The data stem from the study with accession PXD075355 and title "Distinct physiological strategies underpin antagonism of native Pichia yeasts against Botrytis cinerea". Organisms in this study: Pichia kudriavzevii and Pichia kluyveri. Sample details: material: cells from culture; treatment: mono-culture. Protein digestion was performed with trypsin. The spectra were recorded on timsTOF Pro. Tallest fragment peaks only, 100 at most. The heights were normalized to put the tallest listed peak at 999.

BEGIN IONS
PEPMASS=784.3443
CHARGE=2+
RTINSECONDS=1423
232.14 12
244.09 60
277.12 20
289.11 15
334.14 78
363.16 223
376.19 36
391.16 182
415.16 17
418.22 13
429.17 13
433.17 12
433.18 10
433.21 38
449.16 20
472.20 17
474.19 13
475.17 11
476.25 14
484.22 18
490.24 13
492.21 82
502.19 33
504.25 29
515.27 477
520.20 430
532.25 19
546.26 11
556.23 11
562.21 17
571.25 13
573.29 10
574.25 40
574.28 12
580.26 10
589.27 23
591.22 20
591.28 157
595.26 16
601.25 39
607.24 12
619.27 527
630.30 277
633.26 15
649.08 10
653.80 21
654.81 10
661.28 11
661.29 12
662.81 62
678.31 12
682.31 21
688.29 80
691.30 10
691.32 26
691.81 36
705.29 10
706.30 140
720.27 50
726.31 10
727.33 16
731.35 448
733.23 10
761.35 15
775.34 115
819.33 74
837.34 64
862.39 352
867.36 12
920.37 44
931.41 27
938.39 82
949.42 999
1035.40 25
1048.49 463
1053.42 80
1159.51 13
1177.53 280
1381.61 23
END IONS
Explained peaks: 418.22 -> y(3) +WGR; 515.27 -> y(4) +P; 630.30 -> y(5) +D; 731.35 -> y(6) +T; 862.39 -> y(7) +M; 949.42 -> y(8) +S; 1048.49 -> y(9) +V; 1177.53 -> y(10) +E; 589.27 -> y(10)^2; 662.81 -> y(11)^2 +F; 1381.61 -> y(12) +G; 691.32 -> y(12)^2; 244.09 -> b(3) +DAG; 391.16 -> b(4) +F; 520.20 -> b(5) +E; 619.27 -> b(6) +V; 706.30 -> b(7) +S; 837.34 -> b(8) +M; 938.39 -> b(9) +T; 1053.42 -> b(10) +D; 931.41 -> y(8)-H2O; 1159.51 -> y(10)-H2O; 580.26 -> y(10)-H2O^2; 653.80 -> y(11)-H2O^2; 682.31 -> y(12)-H2O^2; 502.19 -> b(5)-H2O; 688.29 -> b(7)-H2O; 819.33 -> b(8)-H2O; 920.37 -> b(9)-H2O; 1035.40 -> b(10)-H2O; 363.16 -> a(4); 591.28 -> a(6); 678.31 -> a(7); 775.34 -> parent-H2O^2; 334.14 -> int GFE; 376.19 -> int FEV; 433.21 -> int GFEV
Leading candidate: DAGFEVSMTDPWGR (very high)
Mods: none; Mass error: -2.1 ppm; Cleavages seen: 10 of 13; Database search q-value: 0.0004; Protein: Lysophospholipase (DAPK24_012490, A0AAV5R1Z9); Position in protein: 215-228; Organism: Pichia kluyveri; Neutral mass: 1566.674 Da